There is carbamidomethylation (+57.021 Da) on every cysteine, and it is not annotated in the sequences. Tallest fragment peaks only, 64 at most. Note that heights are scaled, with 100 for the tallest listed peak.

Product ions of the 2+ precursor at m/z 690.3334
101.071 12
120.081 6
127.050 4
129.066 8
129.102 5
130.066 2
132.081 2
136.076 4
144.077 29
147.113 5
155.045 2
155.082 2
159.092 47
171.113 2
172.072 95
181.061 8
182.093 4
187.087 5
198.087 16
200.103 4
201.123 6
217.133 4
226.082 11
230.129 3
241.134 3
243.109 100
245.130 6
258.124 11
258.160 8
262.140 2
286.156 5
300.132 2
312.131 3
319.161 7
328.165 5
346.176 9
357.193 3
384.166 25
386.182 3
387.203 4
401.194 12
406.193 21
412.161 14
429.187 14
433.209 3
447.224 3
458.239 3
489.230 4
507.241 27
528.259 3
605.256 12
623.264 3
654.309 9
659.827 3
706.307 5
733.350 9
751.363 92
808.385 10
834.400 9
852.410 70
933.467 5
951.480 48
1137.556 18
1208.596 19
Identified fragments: {"101.071": "immonium Q", "120.081": "immonium F", "129.102": "y1-H2O", "144.077": "a1", "147.113": "y1", "159.092": "immonium W", "172.072": "b1", "201.123": "int VT", "217.133": "int PF-CO", "226.082": "b2-NH3", "230.129": "int AW-CO", "243.109": "b2", "245.130": "int PF", "258.124": "int AW", "258.160": "int WV-CO", "262.140": "y2", "286.156": "int WV", "319.161": "y3", "328.165": "int TPF-H2O", "346.176": "int TPF", "357.193": "int AWV", "387.203": "int WVT", "401.194": "a3", "406.193": "y4", "412.161": "b3-NH3", "429.187": "b3", "433.209": "int PFTS", "447.224": "int TPFT", "458.239": "int AWVT", "489.230": "y5-H2O", "507.241": "y5", "528.259": "b4", "605.256": "int PFTSGD", "654.309": "y6", "733.350": "y7-H2O", "751.363": "y7", "834.400": "y8-H2O", "852.410": "y8", "933.467": "y9-H2O", "951.480": "y9", "1137.556": "y10", "1208.596": "y11"}
Peptide: [Carbamyl]-QAWVTPFTSGDK
Est. probability: 99%
Lower-ranked matches: n/a
Precursor mass error: +0.4 ppm | Matched intensity: 86% | Protein's organism: Homo sapiens | Measured neutral mass: 1378.652 Da | Residues the ladder does not order: none

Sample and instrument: The analysed material came from Homo sapiens. Sample details: material: liver tissue; method: LC-MS/MS, Q Exactive HF. The proteins had been digested by trypsin. For these spectra the fragmentation method was HCD.